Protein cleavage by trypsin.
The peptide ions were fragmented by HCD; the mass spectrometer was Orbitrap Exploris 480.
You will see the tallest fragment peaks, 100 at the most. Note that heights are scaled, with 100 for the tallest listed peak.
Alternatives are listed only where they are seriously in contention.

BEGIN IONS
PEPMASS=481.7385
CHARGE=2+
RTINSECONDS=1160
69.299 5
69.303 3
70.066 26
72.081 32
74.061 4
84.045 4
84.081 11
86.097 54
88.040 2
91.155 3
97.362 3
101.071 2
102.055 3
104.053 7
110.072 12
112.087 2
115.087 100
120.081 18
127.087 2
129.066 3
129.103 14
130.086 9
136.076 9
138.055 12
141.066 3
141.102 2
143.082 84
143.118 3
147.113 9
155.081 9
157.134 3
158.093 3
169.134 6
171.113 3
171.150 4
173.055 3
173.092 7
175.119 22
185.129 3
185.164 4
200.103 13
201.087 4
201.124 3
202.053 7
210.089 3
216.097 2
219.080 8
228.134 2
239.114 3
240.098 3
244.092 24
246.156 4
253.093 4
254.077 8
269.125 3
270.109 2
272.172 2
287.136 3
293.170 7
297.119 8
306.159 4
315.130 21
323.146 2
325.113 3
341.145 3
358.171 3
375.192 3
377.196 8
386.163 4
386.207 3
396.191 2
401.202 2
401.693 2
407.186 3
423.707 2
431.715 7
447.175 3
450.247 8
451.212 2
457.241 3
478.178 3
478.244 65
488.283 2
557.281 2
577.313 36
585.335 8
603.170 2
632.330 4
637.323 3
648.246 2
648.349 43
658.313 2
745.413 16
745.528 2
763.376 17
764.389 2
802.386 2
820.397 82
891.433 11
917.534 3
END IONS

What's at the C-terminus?
The residue is arginine (R).

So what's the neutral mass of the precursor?
961.462 Da, i.e. (m/z − 1.00728) × 2.

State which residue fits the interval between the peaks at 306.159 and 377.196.
The gap equals 71.037 and corresponds to alanine (A), which has a residue mass of 71.037.

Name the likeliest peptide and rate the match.
AAGDAVTAMR
Confidence: confident, 99%

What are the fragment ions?
72.081 is immonium V, 74.061 is immonium T, 88.040 is immonium D, 101.071 is internal-AG-CO, 104.053 is immonium M, 112.087 is immonium R-NH3, 115.087 is a2, 129.066 is internal-AG, 143.082 is b2, 143.118 is internal-AV-CO, 155.081 is internal-TA-H2O, 158.093 is y1-NH3, 171.113 is internal-AV, 173.055 is internal-GD, 173.092 is internal-TA, 175.119 is y1, 200.103 is b3, 201.124 is internal-VT, 244.092 is internal-AGD, 287.136 is a4, 297.119 is b4-H2O, 306.159 is y2, 315.130 is b4, 358.171 is a5, 377.196 is y3, 386.163 is b5, 401.693 is y8-H2O²⁺, 478.244 is y4, 577.313 is y5, 648.349 is y6, 763.376 is y7, 802.386 is y8-H2O, 820.397 is y8, 891.433 is y9